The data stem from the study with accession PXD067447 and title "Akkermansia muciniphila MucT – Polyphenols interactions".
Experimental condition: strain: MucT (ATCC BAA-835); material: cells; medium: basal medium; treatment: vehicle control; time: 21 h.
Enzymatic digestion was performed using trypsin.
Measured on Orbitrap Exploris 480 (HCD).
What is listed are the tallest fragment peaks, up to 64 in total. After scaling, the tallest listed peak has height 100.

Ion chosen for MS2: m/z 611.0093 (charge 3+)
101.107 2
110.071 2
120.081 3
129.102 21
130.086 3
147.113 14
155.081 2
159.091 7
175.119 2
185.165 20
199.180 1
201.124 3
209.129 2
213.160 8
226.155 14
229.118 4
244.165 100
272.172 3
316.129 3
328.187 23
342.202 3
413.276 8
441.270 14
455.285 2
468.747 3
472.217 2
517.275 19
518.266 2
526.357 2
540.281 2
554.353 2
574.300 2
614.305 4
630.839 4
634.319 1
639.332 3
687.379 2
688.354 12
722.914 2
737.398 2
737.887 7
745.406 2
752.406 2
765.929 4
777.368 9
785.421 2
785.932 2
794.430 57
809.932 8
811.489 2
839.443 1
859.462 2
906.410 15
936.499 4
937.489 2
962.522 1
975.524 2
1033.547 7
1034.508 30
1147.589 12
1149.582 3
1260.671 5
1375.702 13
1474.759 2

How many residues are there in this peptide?
It has 15 residues.

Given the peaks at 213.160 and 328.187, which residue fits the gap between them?
A residue mass of 115.027, that of aspartate (D), matches the observed gap of 115.027.

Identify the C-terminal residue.
Lysine (K).

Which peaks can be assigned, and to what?
immonium K 101.107, y1-H2O 129.102, y1-NH3 130.086, y1 147.113, immonium W 159.091, a2 185.165, internal DL-CO 201.124, b2 213.160, y2-H2O 226.155, internal DL 229.118, y2 244.165, b3 328.187, internal DLI 342.202, a4 413.276, b4 441.270, a5 526.357, b5 554.353, y10 2+ 639.332, b11 2+ 687.379, b13-H2O 2+ 785.421, b13 2+ 794.430, y13 2+ 809.932, b7 811.489, y7-H2O 839.443, y14 2+ 859.462

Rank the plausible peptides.
#1 LVDLIKEYGRWVDPK	99%